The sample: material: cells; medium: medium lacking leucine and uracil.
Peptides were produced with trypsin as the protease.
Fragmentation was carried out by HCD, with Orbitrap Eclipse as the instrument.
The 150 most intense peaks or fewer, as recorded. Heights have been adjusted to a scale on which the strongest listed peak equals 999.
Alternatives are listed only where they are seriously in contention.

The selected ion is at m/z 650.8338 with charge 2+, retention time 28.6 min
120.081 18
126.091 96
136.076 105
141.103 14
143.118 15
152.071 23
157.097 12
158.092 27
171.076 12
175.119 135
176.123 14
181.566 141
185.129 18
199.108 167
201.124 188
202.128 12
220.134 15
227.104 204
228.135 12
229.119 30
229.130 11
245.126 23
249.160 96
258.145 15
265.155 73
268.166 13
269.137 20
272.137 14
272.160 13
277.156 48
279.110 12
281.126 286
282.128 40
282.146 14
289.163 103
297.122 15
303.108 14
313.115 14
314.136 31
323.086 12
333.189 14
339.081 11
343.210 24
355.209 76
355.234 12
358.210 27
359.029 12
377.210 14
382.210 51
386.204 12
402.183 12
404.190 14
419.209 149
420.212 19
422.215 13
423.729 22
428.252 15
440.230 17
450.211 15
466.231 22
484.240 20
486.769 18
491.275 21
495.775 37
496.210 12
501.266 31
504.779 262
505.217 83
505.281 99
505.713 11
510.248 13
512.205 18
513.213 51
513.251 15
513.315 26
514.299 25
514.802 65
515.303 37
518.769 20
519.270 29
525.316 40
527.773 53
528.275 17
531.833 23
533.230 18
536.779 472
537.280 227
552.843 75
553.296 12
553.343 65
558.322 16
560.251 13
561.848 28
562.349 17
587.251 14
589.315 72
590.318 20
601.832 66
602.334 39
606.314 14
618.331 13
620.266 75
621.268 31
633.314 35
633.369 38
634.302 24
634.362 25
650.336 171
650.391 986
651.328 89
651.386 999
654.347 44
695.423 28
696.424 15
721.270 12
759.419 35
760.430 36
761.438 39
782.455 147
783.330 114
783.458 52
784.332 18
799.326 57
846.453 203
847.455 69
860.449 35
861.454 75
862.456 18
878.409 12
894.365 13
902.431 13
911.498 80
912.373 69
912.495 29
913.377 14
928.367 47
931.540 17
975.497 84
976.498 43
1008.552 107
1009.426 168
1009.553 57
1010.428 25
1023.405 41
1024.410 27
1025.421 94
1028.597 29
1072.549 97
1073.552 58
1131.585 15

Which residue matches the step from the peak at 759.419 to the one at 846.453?
gap=87.034; residue=serine (S); residue mass=87.032

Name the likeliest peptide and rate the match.
DLPESK(ac)K(ac)PM(ox)R
Est. probability: 0.90
Competing matches: none close

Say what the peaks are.
126.091 imm. K(ac)-NH3, 143.118 imm. K(ac), 158.092 y1-NH3, 175.119 y1, 176.123 y1 13C, 201.124 a2, 202.128 a2 13C, 229.119 b2, 314.136 int PES, 355.209 y3-CH4SO, 402.183 y3-NH3, 419.209 y3, 420.212 y3 13C, 423.729 y6(2+), 428.252 int SK(ac)K(ac), 484.240 int PESK(ac), 504.779 y8-CH4SO(2+), 505.281 y8-CH4SO(2+) 13C, 525.316 y4-CH4SO, 527.773 y8-H2O(2+), 528.275 y8-H2O(2+) 13C, 536.779 y8(2+), 537.280 y8(2+) 13C, 589.315 y4, 590.318 y4 13C, 654.347 int PESK(ac)K(ac), 695.423 y5-CH4SO, 696.424 y5-CH4SO 13C, 759.419 y5, 782.455 y6-CH4SO, 783.458 y6-CH4SO 13C, 846.453 y6, 847.455 y6 13C, 911.498 y7-CH4SO, 912.495 y7-CH4SO 13C, 975.497 y7, 976.498 y7 13C, 1008.552 y8-CH4SO, 1009.553 y8-CH4SO 13C, 1072.549 y8, 1073.552 y8 13C

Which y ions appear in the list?
y1, y3, y4, y5, y6, y7 and y8.

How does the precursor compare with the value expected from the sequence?
Since the calculated m/z is 650.8319, the error works out to +2.9 ppm.